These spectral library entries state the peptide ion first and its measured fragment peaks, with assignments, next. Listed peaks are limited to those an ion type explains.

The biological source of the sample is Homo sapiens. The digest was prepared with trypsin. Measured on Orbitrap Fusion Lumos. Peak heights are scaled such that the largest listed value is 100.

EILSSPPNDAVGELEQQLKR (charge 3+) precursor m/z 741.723
-----
171.112;9 "AV internal"
175.119;9 "y_1"
215.138;42 "a_2"
225.122;7 "b_2-H2O"
243.134;20 "b_2"
338.207;7 "b_3-H2O"
672.419;8 "y_5"
724.381;14 "b_7"
798.922;13 "y_14^2"
799.426;15 "y_14^2 isotope"
847.447;100 "y_15^2"
890.955;12 "y_16^2"
934.479;12 "y_17^2"
1100.603;22 "y_9"
1270.694;12 "y_11"
1596.829;10 "y_14"
-----
How sure: 99%

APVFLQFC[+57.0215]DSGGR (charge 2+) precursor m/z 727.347
-----
141.102;28 "a_2"
169.097;44 "b_2"
169.133;19 "PV-CO internal"
175.119;6 "y_1"
197.128;21 "PV internal"
250.156;6 "b_3-H2O"
268.165;33 "b_3"
344.197;25 "PVF internal"
376.194;32 "y_4"
387.239;19 "a_4"
415.234;24 "b_4"
457.281;10 "PVFL internal"
500.323;9 "a_5"
528.318;10 "b_5"
651.250;23 "y_6"
691.829;7 "y_12^2"
798.319;61 "y_7"
909.352;24 "y_8-NH3"
926.378;77 "y_8"
1039.461;81 "y_9"
1186.528;100 "y_10"
1285.596;39 "y_11"
-----
How sure: 99%

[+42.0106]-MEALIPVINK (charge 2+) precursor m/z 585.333
-----
129.102;4 "y_1-H2O"
146.063;17 "a_1"
147.113;5 "y_1"
169.133;4 "PV-CO internal"
174.058;31 "b_1"
183.149;15 "IP-CO internal"
197.128;10 "PV internal"
201.086;6 "EA internal"
211.144;8 "IP internal"
261.156;19 "y_2"
303.101;50 "b_2"
310.213;8 "IPV internal"
314.170;6 "EAL internal"
374.138;79 "b_3"
374.239;21 "y_3"
424.255;4 "PVIN internal"
473.307;4 "y_4"
487.221;17 "b_4"
553.334;4 "y_5-NH3"
570.360;100 "y_5"
683.443;36 "y_6"
796.527;18 "y_7"
867.562;17 "y_8"
996.604;6 "y_9"
-----
How sure: 99%